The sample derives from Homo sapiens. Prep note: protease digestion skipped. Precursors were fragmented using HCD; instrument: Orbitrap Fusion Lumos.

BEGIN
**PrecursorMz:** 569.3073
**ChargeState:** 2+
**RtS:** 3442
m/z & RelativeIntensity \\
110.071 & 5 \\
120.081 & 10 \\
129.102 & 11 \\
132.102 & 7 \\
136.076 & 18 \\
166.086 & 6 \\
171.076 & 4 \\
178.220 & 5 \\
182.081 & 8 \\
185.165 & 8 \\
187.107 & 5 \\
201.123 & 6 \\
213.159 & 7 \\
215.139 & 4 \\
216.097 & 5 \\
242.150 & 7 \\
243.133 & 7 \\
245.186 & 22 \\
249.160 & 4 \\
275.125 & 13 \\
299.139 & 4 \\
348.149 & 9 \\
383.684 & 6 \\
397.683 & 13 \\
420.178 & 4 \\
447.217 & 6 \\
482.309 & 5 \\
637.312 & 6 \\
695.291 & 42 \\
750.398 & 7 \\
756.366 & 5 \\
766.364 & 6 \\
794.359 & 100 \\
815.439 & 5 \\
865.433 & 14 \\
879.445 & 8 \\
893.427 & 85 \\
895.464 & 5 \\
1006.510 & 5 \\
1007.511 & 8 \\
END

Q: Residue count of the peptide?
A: 10 residues in total.

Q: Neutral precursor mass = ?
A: Multiplying (m/z − 1.00728) by 2 gives a neutral mass of 1136.600 Da.

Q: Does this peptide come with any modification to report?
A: No, none.

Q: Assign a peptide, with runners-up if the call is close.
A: HHYEGAVVIL
Est. probability: 0.99

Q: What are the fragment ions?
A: 132.10 [y1]; 245.19 [y2]; 275.13 [b2]; 695.29 [b6]; 348.15 [b6^2+]; 794.36 [b7]; 397.68 [b7^2+]; 893.43 [b8]; 447.22 [b8^2+]; 1006.51 [b9]; 420.18 [b3-H2O]; 766.36 [a7]; 865.43 [a8]; 185.17 [internal VI-CO]; 213.16 [internal VI]; 110.07 [H immonium]; 136.08 [Y immonium]

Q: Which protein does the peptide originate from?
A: GMP synthase [glutamine-hydrolyzing] (GMPS, P49915), residues 22 to 31.